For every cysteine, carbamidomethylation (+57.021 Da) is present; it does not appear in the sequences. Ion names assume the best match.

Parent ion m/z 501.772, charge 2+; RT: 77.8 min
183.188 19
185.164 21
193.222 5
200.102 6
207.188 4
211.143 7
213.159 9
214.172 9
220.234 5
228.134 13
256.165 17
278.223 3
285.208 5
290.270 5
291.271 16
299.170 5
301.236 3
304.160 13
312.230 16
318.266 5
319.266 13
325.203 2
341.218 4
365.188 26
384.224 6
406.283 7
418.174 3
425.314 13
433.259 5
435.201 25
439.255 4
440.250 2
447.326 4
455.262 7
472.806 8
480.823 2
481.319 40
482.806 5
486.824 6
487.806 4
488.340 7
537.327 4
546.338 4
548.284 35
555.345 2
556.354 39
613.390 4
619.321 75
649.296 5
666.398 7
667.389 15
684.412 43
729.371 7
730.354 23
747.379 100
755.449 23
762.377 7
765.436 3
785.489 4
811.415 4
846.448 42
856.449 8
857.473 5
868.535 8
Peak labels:
747.379	y6
619.321	y5
846.448	y7
548.284	y4
365.188	y6-H2O²⁺
435.201	y3
730.354	y6-NH3
256.165	b2
304.160	y2
228.134	int VQ
455.262	b4
729.371	y6-H2O
200.102	int QA
384.224	b3
299.170	int VQA
418.174	y3-NH3
Interpretation: [Carbamyl]-LVQALMER
Estimated confidence: near certain, 99%
PTMs: carbamylation on the N-terminus | Molecular formula: C42H75N13O13S | Theoretical neutral mass: 1001.5328 Da | Share of listed intensity explained: 48% | Measured neutral mass: 1001.529 Da

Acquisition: The sample was prepared from Homo sapiens. Sample details: strain: BT-474; material: cultured breast cancer cells; extract: full proteome, hydrophilic strong anion exchange fractionation; fraction: 9. Cleavage enzyme: trypsin. Ions fragmented via HCD.